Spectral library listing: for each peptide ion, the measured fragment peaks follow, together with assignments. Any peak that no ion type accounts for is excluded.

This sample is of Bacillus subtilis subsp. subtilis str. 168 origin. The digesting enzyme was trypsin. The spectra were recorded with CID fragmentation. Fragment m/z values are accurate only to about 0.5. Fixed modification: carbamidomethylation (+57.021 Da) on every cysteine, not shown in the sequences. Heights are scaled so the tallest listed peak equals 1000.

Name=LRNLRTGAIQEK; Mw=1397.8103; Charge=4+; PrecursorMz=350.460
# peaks
peak 202.6 27 = y3^2
peak 258.1 29 = y2-18
peak 276.2 43 = y2
peak 323.3 116 = y6^2
peak 386.1 59 = y3-18
peak 387.2 110 = y3-17
peak 404.2 204 = y3
peak 405.2 20 = y3 13C
peak 441.9 1000 = b8^2
peak 498.4 226 = b9^2
END
Probability: 0.99